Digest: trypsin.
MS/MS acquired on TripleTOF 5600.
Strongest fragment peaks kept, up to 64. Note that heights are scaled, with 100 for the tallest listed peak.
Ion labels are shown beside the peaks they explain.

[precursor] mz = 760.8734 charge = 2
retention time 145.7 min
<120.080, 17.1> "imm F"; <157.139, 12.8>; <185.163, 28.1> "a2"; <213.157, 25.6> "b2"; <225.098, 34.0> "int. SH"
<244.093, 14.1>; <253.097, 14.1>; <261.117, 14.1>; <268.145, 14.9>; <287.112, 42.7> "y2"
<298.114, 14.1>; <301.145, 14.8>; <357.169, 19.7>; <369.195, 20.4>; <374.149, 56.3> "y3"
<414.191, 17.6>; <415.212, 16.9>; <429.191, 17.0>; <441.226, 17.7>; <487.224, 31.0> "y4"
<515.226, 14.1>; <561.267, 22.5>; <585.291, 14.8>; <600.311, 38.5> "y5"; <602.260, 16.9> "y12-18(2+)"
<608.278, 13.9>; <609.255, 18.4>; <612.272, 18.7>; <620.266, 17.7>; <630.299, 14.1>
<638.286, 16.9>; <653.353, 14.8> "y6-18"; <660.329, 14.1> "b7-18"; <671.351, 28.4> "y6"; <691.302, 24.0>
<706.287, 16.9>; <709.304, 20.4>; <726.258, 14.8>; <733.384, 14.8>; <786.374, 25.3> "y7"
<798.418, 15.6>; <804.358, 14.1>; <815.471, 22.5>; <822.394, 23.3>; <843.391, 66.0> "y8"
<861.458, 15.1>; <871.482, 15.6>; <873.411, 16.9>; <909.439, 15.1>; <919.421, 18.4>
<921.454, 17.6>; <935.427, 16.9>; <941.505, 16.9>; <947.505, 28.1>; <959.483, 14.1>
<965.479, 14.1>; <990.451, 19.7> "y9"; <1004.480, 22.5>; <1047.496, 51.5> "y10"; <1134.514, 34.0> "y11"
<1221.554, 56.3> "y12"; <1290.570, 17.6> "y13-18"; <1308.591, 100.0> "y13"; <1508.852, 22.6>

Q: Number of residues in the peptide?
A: The peptide is 15 residues long.

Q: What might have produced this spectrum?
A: {"LVSSSGFGDALISHM": "99%"}

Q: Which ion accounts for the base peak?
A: m/z 1308.591 is assigned as y13, that is, the last 13 residues (SSSGFGDALISHM), charge 1+.

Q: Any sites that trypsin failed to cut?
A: No, none.

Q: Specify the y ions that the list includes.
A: y2, y3, y4, y5, y6, y7, y8, y9, y10, y11, y12 and y13.

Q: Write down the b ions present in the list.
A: b2.